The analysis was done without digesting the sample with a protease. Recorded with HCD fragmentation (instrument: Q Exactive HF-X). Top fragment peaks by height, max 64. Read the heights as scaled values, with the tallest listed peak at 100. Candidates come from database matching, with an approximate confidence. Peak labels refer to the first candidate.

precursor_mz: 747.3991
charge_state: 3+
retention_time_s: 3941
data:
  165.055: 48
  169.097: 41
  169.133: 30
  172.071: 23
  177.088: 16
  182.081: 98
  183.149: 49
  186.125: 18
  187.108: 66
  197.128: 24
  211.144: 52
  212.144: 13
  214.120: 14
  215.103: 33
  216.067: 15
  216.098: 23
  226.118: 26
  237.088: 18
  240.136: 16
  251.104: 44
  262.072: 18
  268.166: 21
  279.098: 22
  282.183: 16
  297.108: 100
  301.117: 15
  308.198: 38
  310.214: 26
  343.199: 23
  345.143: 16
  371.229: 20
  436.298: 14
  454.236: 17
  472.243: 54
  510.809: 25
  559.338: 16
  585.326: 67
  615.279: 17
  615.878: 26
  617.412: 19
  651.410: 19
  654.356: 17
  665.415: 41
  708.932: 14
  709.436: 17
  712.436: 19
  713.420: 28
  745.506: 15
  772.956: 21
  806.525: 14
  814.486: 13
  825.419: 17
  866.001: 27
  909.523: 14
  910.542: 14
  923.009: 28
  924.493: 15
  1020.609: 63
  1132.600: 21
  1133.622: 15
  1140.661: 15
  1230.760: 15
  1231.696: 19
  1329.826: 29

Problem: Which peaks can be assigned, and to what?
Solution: 297.108 [y2]; 182.081 [y1]; 585.326 [b5]; 187.108 [a2]; 1020.609 [b9]; 472.243 [b4]; 211.144 [int(PI)]; 183.149 [int(PI-CO)]; 665.415 [b12++]; 308.198 [int(PPI)]; 215.103 [b2]; 1329.826 [b12]; 923.009 [b17++]; 713.420 [b6]; 866.001 [b16++]; 615.878 [b11++]; 310.214 [int(PIV)]; 510.809 [b9++]; 216.098 [int(SQ)]; 172.071 [int(GN)]; 343.199 [b3]; 279.098 [y2-H2O]; 772.956 [b14++]; 371.229 [int(KEI)]; 186.125 [int(NV-CO)]; 709.436 [b13++ iso1]; 454.236 [b4-H2O]; 559.338 [b10++]; 345.143 [int(SQE)]; 301.117 [int(EGN)]; 1230.760 [b11]; 708.932 [b13++]; 214.120 [int(NV)]

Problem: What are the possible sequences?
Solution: DVKEIKPPIPIVSQEGNVDY (near certain, 99%)

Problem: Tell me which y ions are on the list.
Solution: y1 and y2.

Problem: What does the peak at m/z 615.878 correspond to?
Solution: The ion b11++ gives the peak at m/z 615.878; it corresponds to the first 11 residues (DVKEIKPPIPI), charge 2+.

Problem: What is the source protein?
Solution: Uncharacterized protein (HERILL_LOCUS120, A0A7R8U9M4), residues 18 to 37.

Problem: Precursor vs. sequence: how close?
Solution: m/z (calc) = 747.3985; error = +0.8 ppm.